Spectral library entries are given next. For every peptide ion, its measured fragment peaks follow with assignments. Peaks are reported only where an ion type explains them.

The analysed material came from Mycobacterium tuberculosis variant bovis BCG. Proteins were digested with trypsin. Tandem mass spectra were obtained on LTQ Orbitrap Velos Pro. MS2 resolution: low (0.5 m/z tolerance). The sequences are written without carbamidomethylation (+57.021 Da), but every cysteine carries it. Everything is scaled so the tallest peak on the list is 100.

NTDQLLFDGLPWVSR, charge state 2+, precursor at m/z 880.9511
644.35  100 [y5]
1117.54  41 [b10]
1076.55  34 [y9]
645.38  32 [y5 13C]
929.50  28 [y8]
1100.52  26 [b10-NH3]
814.49  23 [y7]
1118.55  19 [b10 13C]
1189.66  18 [y10]
1077.57  17 [y9 13C]
930.52  15 [y8 13C]
1099.57  14 [b10-H2O]
685.40  12 [b6]
757.28  11 [y6]
1190.67  11 [y10 13C]
1499.75  9 [b13]
947.42  9 [b8]
668.37  8 [b6-NH3]
572.26  7 [b5]
832.45  7 [b7]
1101.61  7 [b10-NH3 13C]
667.37  6 [b6-H2O]
686.39  5 [b6 13C]
948.44  5 [b8 13C]
1058.64  4 [y9-H2O]
1302.74  4 [y11]
1500.77  4 [b13 13C]
555.32  4 [b5-NH3]
459.24  3 [b4]
758.20  3 [y6 13C]
361.16  3 [y3]
1089.53  3 [a10]
833.48  3 [b7 13C]
1303.80  3 [y11 13C]
547.41  2 [y4]
986.54  2 [b9-H2O]
1004.48  2 [b9]
554.33  2 [b5-H2O]
573.26  2 [b5 13C]
262.24  2 [y2]
Posterior probability: 99%

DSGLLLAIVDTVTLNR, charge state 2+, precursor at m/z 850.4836
917.59  100 [y8]
783.47  74 [b8]
818.38  65 [y7]
1030.83  58 [y9]
1101.76  57 [y10]
670.40  44 [b7]
503.38  44 [y4]
1179.76  35 [b12-H2O]
882.64  33 [b9]
918.57  29 [y8 13C]
599.45  28 [b6]
1214.85  22 [y11]
899.64  21 [y8-H2O]
883.55  17 [b9 13C]
1298.82  16 [b13]
1031.78  15 [y9 13C]
703.50  15 [y6]
1299.79  15 [b13 13C]
1197.62  14 [b12]
784.62  14 [b8 13C]
1180.75  14 [b12-H2O 13C]
652.36  14 [b7-H2O]
1198.78  13 [b12 13C]
402.35  13 [y3]
1102.82  12 [y10 13C]
1084.77  12 [y10-NH3]
602.53  12 [y5]
1412.00  11 [b14]
997.70  11 [b10]
1327.87  11 [y12]
486.36  11 [b5]
504.35  9 [y4 13C]
671.59  9 [b7 13C]
1525.94  8 [b15]
998.63  8 [b10 13C]
581.50  8 [b6-H2O]
766.59  8 [b8-NH3]
765.71  7 [b8-H2O]
800.55  7 [y7-H2O]
1098.69  7 [b11]
1215.70  7 [y11 13C]
1012.59  7 [y9-H2O]
Posterior probability: 99%

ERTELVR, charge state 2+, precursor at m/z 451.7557
442.78  100 [parent-H2O^2]
175.06  14 [y1]
617.38  12 [y5]
516.08  11 [b4 or y4]
728.37  11 [b6]
629.27  6 [b5]
599.40  6 [y5-H2O]
286.13  5 [b2]
Posterior probability: 90%

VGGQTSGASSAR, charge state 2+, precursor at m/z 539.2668
736.33  100 [y8]
635.30  97 [y7]
548.26  83 [y6]
420.16  42 [y4]
737.35  41 [y8 13C]
512.11  32 [b6-H2O]
452.32  31 [y10-H2O^2]
443.30  26 [b5]
636.28  25 [y7 13C]
342.17  25 [b4]
425.16  19 [b5-H2O]
491.21  18 [y5]
549.25  17 [y6 13C]
333.19  16 [y3]
921.41  12 [y10]
461.22  11 [y10^2]
658.30  9 [b8]
640.29  9 [b8-H2O]
978.47  8 [y11]
444.24  6 [b5 13C]
314.20  6 [a4]
617.28  5 [y7-H2O]
727.35  5 [b9-H2O]
979.55  5 [y11 13C]
922.38  5 [y10 13C]
718.43  4 [y8-H2O]
Posterior probability: 99%